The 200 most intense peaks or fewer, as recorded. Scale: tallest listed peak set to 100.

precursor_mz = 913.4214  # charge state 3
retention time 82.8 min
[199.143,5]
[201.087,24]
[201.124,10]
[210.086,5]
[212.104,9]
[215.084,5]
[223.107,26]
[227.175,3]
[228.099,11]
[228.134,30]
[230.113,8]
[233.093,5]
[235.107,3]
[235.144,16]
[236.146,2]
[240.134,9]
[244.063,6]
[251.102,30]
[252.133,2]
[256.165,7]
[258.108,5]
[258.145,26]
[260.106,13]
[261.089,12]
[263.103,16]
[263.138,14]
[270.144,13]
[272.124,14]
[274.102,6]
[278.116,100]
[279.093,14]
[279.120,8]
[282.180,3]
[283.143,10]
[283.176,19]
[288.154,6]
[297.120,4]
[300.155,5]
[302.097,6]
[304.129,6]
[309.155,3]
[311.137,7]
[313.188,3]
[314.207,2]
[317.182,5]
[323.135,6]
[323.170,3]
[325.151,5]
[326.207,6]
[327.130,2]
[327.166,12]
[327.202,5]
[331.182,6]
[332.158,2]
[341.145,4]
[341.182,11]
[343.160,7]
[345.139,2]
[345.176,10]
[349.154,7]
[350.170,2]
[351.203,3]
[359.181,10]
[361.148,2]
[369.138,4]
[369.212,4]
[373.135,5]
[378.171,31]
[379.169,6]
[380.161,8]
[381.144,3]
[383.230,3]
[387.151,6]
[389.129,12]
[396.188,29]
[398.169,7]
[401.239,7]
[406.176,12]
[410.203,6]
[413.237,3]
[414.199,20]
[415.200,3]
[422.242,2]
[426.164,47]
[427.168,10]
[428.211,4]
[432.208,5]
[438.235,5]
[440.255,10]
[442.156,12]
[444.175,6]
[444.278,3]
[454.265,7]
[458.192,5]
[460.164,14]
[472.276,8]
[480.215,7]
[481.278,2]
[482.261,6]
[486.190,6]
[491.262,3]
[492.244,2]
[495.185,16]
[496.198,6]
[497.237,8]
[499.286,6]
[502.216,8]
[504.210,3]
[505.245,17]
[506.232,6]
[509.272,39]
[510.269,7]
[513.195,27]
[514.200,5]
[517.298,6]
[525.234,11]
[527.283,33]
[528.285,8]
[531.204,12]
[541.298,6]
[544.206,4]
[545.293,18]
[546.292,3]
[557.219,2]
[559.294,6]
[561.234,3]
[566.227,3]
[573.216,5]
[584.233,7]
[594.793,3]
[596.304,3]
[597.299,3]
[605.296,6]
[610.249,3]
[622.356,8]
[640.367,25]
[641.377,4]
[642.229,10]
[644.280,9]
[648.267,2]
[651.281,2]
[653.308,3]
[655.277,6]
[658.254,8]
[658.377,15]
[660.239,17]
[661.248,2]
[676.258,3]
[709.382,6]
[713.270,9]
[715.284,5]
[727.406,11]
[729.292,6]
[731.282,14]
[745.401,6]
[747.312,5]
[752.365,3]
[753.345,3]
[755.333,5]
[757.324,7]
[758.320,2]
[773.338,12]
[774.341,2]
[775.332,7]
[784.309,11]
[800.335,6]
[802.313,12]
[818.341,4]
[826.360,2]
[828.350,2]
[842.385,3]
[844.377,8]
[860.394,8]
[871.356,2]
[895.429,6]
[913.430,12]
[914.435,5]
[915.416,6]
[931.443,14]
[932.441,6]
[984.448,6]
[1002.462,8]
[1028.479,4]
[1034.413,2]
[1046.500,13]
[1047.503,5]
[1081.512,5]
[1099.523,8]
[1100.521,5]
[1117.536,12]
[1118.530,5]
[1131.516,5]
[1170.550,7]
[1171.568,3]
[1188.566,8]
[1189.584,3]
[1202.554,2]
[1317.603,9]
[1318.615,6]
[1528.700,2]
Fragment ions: 278.12 [y2] | 349.15 [y3] | 406.18 [y4] | 505.25 [y5] | 258.15 [b3] | 345.18 [b4] | 432.21 [b5] | 545.29 [b6] | 658.38 [b7] | 745.40 [b8] | 1046.50 [b11] | 1117.54 [b12] | 1188.57 [b13] | 260.11 [y2-H2O] | 261.09 [y2-NH3] | 240.13 [b3-H2O] | 327.17 [b4-H2O] | 414.20 [b5-H2O] | 527.28 [b6-H2O] | 640.37 [b7-H2O] | 1028.48 [b11-H2O] | 1099.52 [b12-H2O] | 1528.70 [b17-H2O] | 317.18 [a4] | 517.30 [a6] | 212.10 [int(AAS-H2O)] | 228.13 [int(VGA)] | 230.11 [int(AAS)] | 256.17 [int(VVG)] | 258.11 [int(N(deam)AA)] | 270.14 [int(SSL-H2O)] | 272.12 [int(AAE)] | 274.10 [int(SGE)] | 288.15 [int(SSL)] | 302.10 [int(GEN(deam))] | 314.21 [int(SLL)] | 327.20 [int(VVGA)] | 343.16 [int(AAEA)] | 373.14 [int(GEN(deam)A)] | 380.16 [int(SYF-H2O)] | 387.15 [int(EN(deam)AA)] | 389.13 [int(SGEN(deam))] | 398.17 [int(SYF)] | 401.24 [int(SSLL)] | 426.16 [int(YFD)] | 513.20 [int(SYFD)] | 525.23 [int(FDYV)] | 279.12 [y2 isotope] | 415.20 [b5-H2O isotope] | 427.17 [int(YFD) isotope] | 514.20 [int(SYFD) isotope] | 528.29 [b6-H2O isotope] | 546.29 [b6 isotope] | 1047.50 [b11 isotope] | 1100.52 [b12-H2O isotope] | 1118.53 [b12 isotope]
Leading candidate: SVASSLLSGEN(deam)AAEAASYFDYVVGAMQ
Confidence: fairly high, 95%
Elemental formula: C119H180N28O44S | Mass error: -0.2 ppm | Explained intensity: 41% | Cleavages seen: 13 of 26

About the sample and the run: The sample was obtained from Phormidium rubidum A09DM. Sample conditions: strain: A09DM; material: purified phycocyanin; extract: Trypsin/Lys-C digest. Proteolytic enzyme: trypsin. Instrument used: Q Exactive.